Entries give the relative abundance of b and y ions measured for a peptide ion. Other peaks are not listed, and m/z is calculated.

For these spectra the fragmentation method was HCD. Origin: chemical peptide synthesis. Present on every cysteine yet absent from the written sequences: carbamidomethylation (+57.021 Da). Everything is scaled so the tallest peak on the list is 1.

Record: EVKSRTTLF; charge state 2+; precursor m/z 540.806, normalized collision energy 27
166.09[0.82] y1
229.12[0.18] b2
279.17[0.20] y2
401.72[0.08] b7 2+
426.75[0.87] y7 2+
458.27[0.38] b8 2+
476.28[0.69] y8 2+
637.37[0.11] y5
724.40[0.88] y6
802.44[0.10] b7
852.49[1.00] y7

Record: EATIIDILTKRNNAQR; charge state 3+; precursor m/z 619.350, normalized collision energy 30
175.12[0.03] y1
201.09[0.10] b2
302.13[0.11] b3
303.18[0.01] y2
374.21[0.01] y3
379.70[0.01] y6 2+
415.22[0.03] b4
443.75[0.02] y7 2+
488.26[0.01] y4
494.28[0.07] y8 2+
528.30[0.01] b5
550.82[0.13] y9 2+
602.30[0.01] y5
607.36[0.36] y10 2+
643.33[0.01] b6
664.87[0.74] y11 2+
721.42[1.00] y12 2+
777.96[0.24] y13 2+
828.48[0.31] y14 2+
841.47[0.01] b15 2+
864.00[0.03] y15 2+
869.50[0.01] b8

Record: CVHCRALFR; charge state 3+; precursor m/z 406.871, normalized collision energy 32
175.12[0.23] y1
260.11[0.02] b2
322.19[0.07] y2
331.71[0.05] y5 2+
357.15[0.01] b5 2+
392.67[0.01] b6 2+
397.17[0.03] b3
411.72[0.44] y6 2+
435.27[0.07] y3
449.21[0.01] b7 2+
480.25[1.00] y7 2+
506.31[0.11] y4
529.79[0.20] y8 2+
557.20[0.01] b4
662.41[0.01] y5
822.44[0.01] y6

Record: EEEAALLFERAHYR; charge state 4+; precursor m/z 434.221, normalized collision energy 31
175.12[0.09] y1
238.12[0.01] y3 2+
259.09[0.03] b2
326.83[0.03] y7 3+
338.18[0.04] y2
351.69[0.06] y5 2+
364.53[0.05] y8 3+
388.14[0.02] b3
402.22[0.04] y9 3+
416.21[0.15] y6 2+
425.90[0.01] y10 3+
459.17[0.02] b4
475.24[0.01] y3
489.75[1.00] y7 2+
530.21[0.04] b5
546.29[0.88] y8 2+
602.83[0.31] y9 2+
638.35[0.16] y10 2+
643.29[0.01] b6
673.87[0.04] y11 2+
702.38[0.05] y5
780.38[0.02] b13 2+

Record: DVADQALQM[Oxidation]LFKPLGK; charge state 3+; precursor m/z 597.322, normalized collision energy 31
147.11[0.05] y1
204.13[0.16] y2
215.10[0.67] b2
286.14[0.09] b3
317.22[0.03] y3
401.17[0.04] b4
414.27[0.53] y4
475.28[0.04] y8 2+
529.23[0.02] b5
539.31[0.12] y9 2+
542.37[0.20] y5
595.85[0.23] y10 2+
600.26[0.02] b6
631.37[0.31] y11 2+
689.43[0.16] y6
695.40[0.21] y12 2+
752.91[0.35] y13 2+
788.43[1.00] y14 2+
793.92[0.01] b14 2+
802.52[0.11] y7
949.55[0.15] y8
1077.61[0.13] y9
1190.70[0.09] y10
1261.73[0.05] y11

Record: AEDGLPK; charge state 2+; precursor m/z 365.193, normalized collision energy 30
147.11[0.18] y1
201.09[0.21] b2
244.17[1.00] y2
265.15[0.01] y5 2+
316.11[0.01] b3
357.25[0.03] y3
414.27[0.18] y4
529.30[0.43] y5
658.34[0.17] y6

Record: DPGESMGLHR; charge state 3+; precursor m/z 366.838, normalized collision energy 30
156.59[0.15] y2 2+
175.12[0.48] y1
213.09[0.10] b2
241.65[0.08] y4 2+
307.17[0.12] y5 2+
312.18[0.50] y2
350.68[0.19] y6 2+
425.26[0.16] y3
443.71[0.13] y8 2+
482.28[1.00] y4
486.18[0.03] b5
613.32[0.24] y5
700.36[0.43] y6
886.42[0.04] y8

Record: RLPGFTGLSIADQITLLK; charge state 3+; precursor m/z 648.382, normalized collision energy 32
147.11[0.24] y1
187.14[0.02] y3 2+
260.20[0.26] y2
270.19[0.14] b2
336.70[0.05] b6 2+
365.21[0.08] b7 2+
373.28[0.20] y3
421.75[0.10] b8 2+
424.27[0.06] b4
451.27[0.03] y8 2+
465.26[0.21] b9 2+
474.33[0.32] y4
507.81[0.04] y9 2+
557.32[0.05] b11 2+
571.34[0.25] b5
587.41[0.15] y5
614.84[0.02] b12 2+
672.38[0.18] b6
678.87[0.02] b13 2+
715.47[0.15] y6
729.40[0.86] b7
735.41[0.04] b14 2+
785.93[0.04] b15 2+
830.50[0.53] y7
842.48[0.44] b16 2+
842.49[0.44] b8
901.54[1.00] y8
929.52[0.53] b9
1014.62[0.25] y9
1042.60[0.11] b10
1101.65[0.28] y10
1113.64[0.04] b11
1228.67[0.05] b12
1356.73[0.02] b13

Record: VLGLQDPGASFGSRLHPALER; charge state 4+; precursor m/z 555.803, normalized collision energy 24
175.12[0.01] y1
213.16[0.38] b2
270.18[0.15] b3
293.17[0.09] y5 2+
383.27[0.04] b4
417.25[0.01] y3
428.24[0.01] y11 3+
457.25[0.03] y12 3+
480.93[0.01] y13 3+
488.28[0.01] y4
499.94[0.01] y14 3+
511.32[0.02] b5
532.29[0.44] y15 3+
539.81[0.01] y9 2+
545.96[0.01] b16 3+
568.32[0.06] y10 2+
570.63[0.21] y16 3+
585.34[0.07] y5
613.32[0.37] y17 3+
626.35[0.03] b6
641.85[0.08] y11 2+
651.01[0.09] y18 3+
670.02[0.90] y19 3+
685.37[0.14] y12 2+
707.71[0.15] y20 3+
720.89[0.04] y13 2+
722.39[0.01] y6
749.40[0.08] y14 2+
749.90[0.07] b15 2+
780.43[0.02] b8
797.93[1.00] y15 2+
818.43[0.03] b16 2+
851.46[0.01] b9
855.44[0.37] y16 2+
919.47[0.13] y17 2+

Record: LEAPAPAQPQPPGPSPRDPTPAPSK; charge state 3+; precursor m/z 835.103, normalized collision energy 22
147.11[0.01] y1
243.13[0.46] b2
314.17[0.40] b3
331.20[0.07] y3
411.22[0.06] b4
482.26[0.40] b5
499.29[0.03] y5
579.31[0.01] b6
650.35[0.05] b7
653.84[0.01] y13 2+
697.39[0.17] y7
750.89[0.34] y15 2+
778.41[0.19] b8
863.45[0.72] y17 2+
903.96[0.04] b18 2+
927.48[0.08] y18 2+
963.00[0.07] y19 2+
1003.01[0.04] b20 2+
1003.52[0.09] b10
1011.52[1.00] y20 2+
1047.04[0.11] y21 2+
1087.06[0.02] b22 2+
1095.57[0.59] y22 2+
1131.09[0.16] y23 2+

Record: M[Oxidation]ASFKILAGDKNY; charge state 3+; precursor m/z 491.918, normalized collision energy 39
182.08[0.47] y1
219.08[1.00] b2
270.13[0.01] y4 2+
291.14[0.03] b5 2+
296.12[0.24] y2
306.11[0.26] b3
334.16[0.02] y6 2+
347.68[0.02] b6 2+
404.23[0.01] b7 2+
424.22[0.26] y3
453.18[0.07] b4
596.27[0.26] y5
628.34[0.01] y11 2+
667.30[0.30] y6
694.36[0.13] b6
780.39[0.13] y7
807.44[0.01] b7
878.48[0.01] b8
893.47[0.04] y8
1021.57[0.01] y9

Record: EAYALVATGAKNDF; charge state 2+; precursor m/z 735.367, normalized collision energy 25
166.09[0.12] y1
201.09[0.26] b2
281.11[0.13] y2
364.15[0.38] b3
395.16[0.06] y3
435.19[0.50] b4
523.25[0.26] y4
548.27[0.48] b5
553.80[0.01] y11 2+
594.29[0.12] y5
635.33[0.04] y12 2+
647.34[0.28] b6
651.31[0.48] y6
652.83[0.05] b13 2+
718.38[0.12] b7
752.36[0.56] y7
819.42[0.05] b8
823.39[1.00] y8
876.45[0.02] b9
922.46[0.68] y9
947.48[0.03] b10
1035.55[0.29] y10
1075.58[0.01] b11
1106.58[0.17] y11
1189.62[0.03] b12
1269.65[0.06] y12
1304.65[0.06] b13

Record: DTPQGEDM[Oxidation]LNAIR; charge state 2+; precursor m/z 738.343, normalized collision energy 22
175.12[0.02] y1
217.08[0.01] b2
288.20[0.01] y2
314.13[0.01] b3
359.24[0.01] y3
442.19[0.01] b4
473.28[0.01] y4
499.21[0.01] b5
581.78[0.01] y10 2+
586.37[0.01] y5
628.26[0.01] b6
630.31[1.00] y11 2+
680.83[0.02] y12 2+
733.40[0.01] y6
743.28[0.01] b7
848.43[0.02] y7
890.32[0.01] b8
977.47[0.01] y8
1003.40[0.01] b9
1034.49[0.05] y9
1117.45[0.01] b10
1162.55[0.01] y10
1188.48[0.01] b11
1259.60[0.02] y11
1301.57[0.01] b12

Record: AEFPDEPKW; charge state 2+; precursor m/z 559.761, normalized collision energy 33
201.09[0.93] b2
205.10[0.33] y1
333.19[0.08] y2
348.16[0.07] b3
386.19[0.67] y6 2+
430.24[0.64] y3
445.21[0.01] b4
459.72[0.32] y7 2+
559.29[0.10] y4
674.31[0.19] y5
689.28[0.01] b6
771.37[1.00] y6
918.44[0.34] y7
1047.48[0.01] y8